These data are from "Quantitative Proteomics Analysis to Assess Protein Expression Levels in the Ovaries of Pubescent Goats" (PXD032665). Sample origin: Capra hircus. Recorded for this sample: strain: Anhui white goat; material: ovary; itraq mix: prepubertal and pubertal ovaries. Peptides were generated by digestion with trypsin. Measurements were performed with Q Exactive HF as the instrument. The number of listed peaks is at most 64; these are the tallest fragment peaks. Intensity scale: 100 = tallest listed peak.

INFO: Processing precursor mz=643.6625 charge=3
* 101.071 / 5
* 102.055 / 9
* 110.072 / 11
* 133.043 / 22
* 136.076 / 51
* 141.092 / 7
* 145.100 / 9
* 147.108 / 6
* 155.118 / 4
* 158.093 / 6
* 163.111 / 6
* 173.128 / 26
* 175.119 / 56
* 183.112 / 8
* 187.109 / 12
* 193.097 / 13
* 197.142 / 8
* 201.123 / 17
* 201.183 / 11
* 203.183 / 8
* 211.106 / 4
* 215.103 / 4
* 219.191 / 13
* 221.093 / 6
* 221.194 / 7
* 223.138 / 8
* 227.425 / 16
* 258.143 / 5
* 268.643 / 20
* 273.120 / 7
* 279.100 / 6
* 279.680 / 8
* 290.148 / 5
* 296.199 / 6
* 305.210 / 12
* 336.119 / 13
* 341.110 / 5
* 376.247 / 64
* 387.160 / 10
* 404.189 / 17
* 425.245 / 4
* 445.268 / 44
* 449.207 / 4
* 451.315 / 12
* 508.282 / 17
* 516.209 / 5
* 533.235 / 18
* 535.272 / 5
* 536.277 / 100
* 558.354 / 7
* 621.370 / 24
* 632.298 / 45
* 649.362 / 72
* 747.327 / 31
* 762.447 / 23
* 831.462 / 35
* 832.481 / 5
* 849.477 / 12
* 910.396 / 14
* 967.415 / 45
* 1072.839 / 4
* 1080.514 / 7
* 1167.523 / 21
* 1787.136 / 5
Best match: (itraq8)-AC(cam)LISLGYDVENDR (prob. 99%)
Mass error: +2.1 ppm; Backbone bonds with an ion: 13 of 13; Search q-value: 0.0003; Order not fixed by the main ion series: none
Fragment matches: 102.055 [imm. E], 133.043 [imm. C(cam)], 136.076 [imm. Y], 158.093 [y1-17], 173.128 [int. IS-28], 175.119 [y1], 183.112 [int. IS-18], 187.109 [int. DV-28], 193.097 [int. GY-28], 201.123 [int. IS], 215.103 [int. DV], 221.093 [int. GY], 258.143 [int. SLG], 273.120 [y2-17], 279.100 [int. YD], 290.148 [y2], 336.119 [int. GYD], 376.247 [b1], 387.160 [y3-17], 404.189 [y3], 449.207 [int. LGYD], 508.282 [a2], 516.209 [y4-17], 533.235 [y4], 536.277 [b2], 621.370 [a3], 632.298 [y5], 649.362 [b3], 747.327 [y6], 762.447 [b4], 831.462 [b5-18], 849.477 [b5], 910.396 [y7], 967.415 [y8], 1080.514 [y9], 1167.523 [y10]